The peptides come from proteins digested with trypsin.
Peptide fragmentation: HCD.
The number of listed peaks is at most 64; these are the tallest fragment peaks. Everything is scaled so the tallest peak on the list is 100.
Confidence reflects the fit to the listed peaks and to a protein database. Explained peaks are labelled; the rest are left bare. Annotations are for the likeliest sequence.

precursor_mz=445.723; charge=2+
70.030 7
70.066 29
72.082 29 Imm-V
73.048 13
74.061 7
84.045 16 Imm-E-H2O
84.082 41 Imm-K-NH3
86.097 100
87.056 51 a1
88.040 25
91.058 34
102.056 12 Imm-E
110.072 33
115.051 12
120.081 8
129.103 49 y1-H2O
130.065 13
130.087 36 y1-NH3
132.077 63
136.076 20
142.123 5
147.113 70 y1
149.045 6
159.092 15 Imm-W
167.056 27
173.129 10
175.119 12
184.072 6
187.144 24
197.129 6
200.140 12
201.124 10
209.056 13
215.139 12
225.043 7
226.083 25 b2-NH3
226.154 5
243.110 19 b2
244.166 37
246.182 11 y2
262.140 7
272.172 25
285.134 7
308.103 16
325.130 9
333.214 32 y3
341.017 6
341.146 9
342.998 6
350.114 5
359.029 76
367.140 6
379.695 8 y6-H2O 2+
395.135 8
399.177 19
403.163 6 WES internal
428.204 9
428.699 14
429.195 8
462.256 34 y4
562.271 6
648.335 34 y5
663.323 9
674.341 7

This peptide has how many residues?
It has 7 residues.

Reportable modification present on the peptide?
No reportable modification.

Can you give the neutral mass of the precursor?
889.431 Da. Working: subtract the proton mass 1.00728 from the m/z, then multiply by 2.

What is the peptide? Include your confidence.
NQWESVK
Conf.: high, 99%

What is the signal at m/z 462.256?
m/z 462.256 is identified as y4, representing the last 4 residues (ESVK), charge 1+.

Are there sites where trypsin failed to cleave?
Count: 0.